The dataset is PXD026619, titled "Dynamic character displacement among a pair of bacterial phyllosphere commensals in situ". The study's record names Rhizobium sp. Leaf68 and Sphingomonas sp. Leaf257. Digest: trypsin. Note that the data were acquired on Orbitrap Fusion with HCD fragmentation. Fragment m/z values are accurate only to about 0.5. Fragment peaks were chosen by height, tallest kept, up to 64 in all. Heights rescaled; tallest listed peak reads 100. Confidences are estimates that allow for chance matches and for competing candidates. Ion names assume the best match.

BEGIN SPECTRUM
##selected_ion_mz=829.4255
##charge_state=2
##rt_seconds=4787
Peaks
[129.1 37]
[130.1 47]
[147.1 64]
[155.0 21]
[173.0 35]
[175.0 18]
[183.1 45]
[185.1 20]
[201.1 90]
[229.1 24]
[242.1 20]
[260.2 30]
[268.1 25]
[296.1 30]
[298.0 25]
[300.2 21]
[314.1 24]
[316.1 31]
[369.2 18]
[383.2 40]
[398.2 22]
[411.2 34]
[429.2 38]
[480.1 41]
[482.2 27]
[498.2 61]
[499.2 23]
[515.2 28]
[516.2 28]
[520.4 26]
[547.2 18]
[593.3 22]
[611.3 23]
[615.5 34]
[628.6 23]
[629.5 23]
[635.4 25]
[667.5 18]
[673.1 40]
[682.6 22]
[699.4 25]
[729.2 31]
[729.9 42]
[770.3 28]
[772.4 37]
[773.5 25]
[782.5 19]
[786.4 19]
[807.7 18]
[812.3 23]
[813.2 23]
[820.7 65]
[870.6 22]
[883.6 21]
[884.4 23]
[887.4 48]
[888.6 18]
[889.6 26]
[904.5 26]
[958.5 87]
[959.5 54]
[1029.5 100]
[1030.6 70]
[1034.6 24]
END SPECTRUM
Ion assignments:
147.1	y1
260.2	y2
520.4	y4
635.4	y5
772.4	y6
887.4	y7
958.5	y8
480.1	y8++
1029.5	y9
515.2	y9++
615.5	y11++
673.1	y12++
201.1	b2
314.1	b3
429.2	b4
516.2	b5
129.1	y1-H2O
242.1	y2-H2O
183.1	b2-H2O
296.1	b3-H2O
411.2	b4-H2O
498.2	b5-H2O
611.3	b6-H2O
173.0	a2
820.7	prec-H2O++
499.2	b5-H2O isotope
888.6	y7 isotope
959.5	y8 isotope
1030.6	y9 isotope
Match: EALDSLAADHDFLLK
Match confidence: almost certain
Modified residues: none | Molecular formula: C74H116N18O25 | Mass error: +0.3 ppm | Cleavages seen: 12 of 14 | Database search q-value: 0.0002 | Observed mass: 1656.836 Da